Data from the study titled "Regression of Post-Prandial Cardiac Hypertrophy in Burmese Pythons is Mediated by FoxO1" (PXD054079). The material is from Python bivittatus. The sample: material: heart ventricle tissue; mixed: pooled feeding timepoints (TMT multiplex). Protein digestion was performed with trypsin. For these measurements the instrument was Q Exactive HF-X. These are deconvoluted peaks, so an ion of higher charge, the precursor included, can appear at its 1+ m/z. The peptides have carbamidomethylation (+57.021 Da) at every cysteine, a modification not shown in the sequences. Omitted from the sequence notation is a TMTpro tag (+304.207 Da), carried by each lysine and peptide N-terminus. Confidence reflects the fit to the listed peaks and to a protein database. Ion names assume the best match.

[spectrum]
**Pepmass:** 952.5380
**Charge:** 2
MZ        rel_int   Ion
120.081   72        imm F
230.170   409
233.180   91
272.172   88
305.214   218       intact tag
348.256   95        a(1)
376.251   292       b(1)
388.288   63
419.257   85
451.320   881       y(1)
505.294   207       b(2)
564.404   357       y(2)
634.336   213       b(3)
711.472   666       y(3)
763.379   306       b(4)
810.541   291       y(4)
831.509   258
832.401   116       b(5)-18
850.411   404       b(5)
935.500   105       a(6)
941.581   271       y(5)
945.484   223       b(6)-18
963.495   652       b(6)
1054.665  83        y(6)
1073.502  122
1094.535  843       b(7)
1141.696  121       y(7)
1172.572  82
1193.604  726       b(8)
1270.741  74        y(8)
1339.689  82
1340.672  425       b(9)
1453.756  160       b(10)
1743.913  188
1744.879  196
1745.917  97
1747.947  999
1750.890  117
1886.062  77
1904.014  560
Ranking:
1. AEEESLMVFIK (0.99)
Mods: only the fixed ones
Chemical formula: C74[13C]14H144N14[15N]4O25S
Calculated monoisotopic mass: 1903.0622 Da
Explained intensity: 69%
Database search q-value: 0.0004
From protein: Solute carrier organic anion transporter family member (SLCO2A1, A0A9F5MTN2)
Order not shown by the fragments: none